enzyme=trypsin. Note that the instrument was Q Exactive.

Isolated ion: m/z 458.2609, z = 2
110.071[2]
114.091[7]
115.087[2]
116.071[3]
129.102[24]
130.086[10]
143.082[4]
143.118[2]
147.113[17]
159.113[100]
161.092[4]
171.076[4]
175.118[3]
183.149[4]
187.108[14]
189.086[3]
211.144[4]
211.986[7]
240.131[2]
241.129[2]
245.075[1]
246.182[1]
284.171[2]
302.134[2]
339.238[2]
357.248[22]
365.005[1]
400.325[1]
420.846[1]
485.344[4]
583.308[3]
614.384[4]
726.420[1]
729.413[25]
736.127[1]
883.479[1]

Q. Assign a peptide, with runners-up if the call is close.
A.
1. SVDEKPIK [0.99]

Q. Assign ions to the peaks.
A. 159.113 -> a2, 729.413 -> y6, 129.102 -> y1-18, 357.248 -> y3, 147.113 -> y1, 187.108 -> b2, 130.086 -> y1-17, 485.344 -> y4, 614.384 -> y5, 211.144 -> int PI, 183.149 -> int PI-28, 339.238 -> y3-18, 302.134 -> b3, 245.075 -> int DE

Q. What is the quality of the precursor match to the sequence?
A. The theoretical m/z is 458.2609, which gives an error of -0.1 ppm.

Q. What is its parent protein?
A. Glycine betaine transport ATP-binding protein OpuAA (opuAA, P46920), residues 2 to 9.

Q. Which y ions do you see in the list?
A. y1, y3, y4, y5 and y6.